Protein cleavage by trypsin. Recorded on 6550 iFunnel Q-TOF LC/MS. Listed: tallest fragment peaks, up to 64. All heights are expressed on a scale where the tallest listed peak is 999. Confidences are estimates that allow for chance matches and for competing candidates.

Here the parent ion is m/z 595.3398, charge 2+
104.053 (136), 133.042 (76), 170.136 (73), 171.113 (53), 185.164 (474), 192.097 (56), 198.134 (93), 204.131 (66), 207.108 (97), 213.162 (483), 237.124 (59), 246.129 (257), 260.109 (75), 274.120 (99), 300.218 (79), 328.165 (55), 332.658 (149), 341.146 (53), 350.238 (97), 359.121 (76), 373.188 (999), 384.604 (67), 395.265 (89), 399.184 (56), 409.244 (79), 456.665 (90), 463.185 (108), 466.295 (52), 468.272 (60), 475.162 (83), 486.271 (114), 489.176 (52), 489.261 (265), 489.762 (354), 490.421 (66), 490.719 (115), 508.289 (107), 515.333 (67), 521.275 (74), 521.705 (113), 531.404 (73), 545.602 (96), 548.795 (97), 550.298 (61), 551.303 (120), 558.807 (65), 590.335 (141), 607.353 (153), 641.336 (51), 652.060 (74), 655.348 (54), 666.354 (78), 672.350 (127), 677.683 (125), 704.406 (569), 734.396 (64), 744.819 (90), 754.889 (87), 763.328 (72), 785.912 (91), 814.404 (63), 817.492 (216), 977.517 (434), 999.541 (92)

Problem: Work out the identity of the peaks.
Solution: 508.289 [y(4)]; 607.353 [y(5) +V]; 704.406 [y(6) +P]; 817.492 [y(7) +L]; 409.244 [y(7)^2+]; 977.517 [y(8) +C[Carbamidomethyl]]; 489.261 [y(8)^2+]; 213.162 [b(2) +LV]; 373.188 [b(3) +C[Carbamidomethyl]]; 486.271 [b(4) +L]; 185.164 [a(2)]; 274.120 [internal C[Carbamidomethyl]L]; 133.042 [imm. C(cam)]

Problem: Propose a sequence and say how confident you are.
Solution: LVC[Carbamidomethyl]LPVFVSR
Probability: 98%
Close rivals: none

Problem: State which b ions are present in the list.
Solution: b2, b3 and b4.

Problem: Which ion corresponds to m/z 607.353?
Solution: The peak at m/z 607.353 is the ion y(5), which here means the last 5 residues (VFVSR), charge 1+.

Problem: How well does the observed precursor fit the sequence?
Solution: Against the calculated m/z of 595.3417, the error is -3.2 ppm.

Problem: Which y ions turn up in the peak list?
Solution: y4, y5, y6, y7 and y8.